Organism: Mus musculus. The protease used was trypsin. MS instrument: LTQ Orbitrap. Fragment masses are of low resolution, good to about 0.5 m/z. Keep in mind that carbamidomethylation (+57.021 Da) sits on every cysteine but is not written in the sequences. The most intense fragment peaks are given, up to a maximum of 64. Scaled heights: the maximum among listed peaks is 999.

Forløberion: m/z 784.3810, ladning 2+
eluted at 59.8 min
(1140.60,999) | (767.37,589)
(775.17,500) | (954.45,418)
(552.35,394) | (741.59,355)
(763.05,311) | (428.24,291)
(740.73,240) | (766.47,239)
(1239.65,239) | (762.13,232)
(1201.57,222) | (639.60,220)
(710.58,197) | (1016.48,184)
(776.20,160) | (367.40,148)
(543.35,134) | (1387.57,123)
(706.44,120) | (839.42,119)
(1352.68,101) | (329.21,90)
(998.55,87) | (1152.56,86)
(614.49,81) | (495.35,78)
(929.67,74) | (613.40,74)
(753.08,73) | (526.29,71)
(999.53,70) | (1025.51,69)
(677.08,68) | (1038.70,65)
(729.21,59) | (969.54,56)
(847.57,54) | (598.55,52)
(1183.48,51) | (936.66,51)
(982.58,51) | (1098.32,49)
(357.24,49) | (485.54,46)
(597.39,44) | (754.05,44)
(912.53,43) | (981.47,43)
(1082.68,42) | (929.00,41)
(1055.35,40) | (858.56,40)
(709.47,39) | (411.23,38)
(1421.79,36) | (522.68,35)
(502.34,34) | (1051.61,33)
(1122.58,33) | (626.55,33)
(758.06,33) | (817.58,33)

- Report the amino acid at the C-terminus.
  Arginine, symbol R.

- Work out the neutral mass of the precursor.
  A neutral mass of 1566.747 Da follows from (m/z − 1.00728) × 2.

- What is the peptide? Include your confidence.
  TNLVWDEASGQWR[Label:13C(6)]
Chance of being right: 99%
Other contenders: none

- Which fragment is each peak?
  b_3: 329.21
y_2: 367.40
b_4-NH3: 411.23
b_4: 428.24
y_3: 495.35
y_4: 552.35
b_5-NH3: 597.39
b_5: 614.49
y_11 2+: 677.08
y_6: 710.58
p-H2O 2+: 775.17
y_7: 839.42
b_7: 858.56
b_8-NH3: 912.53
y_8: 954.45
b_9-H2O: 998.55
b_9: 1016.48
y_9-H2O: 1122.58
y_9: 1140.60
b_11-H2O: 1183.48
b_11: 1201.57
y_10: 1239.65
y_11: 1352.68
b_12: 1387.57

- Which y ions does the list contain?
  y2, y3, y4, y6, y7, y8, y9, y10 and y11.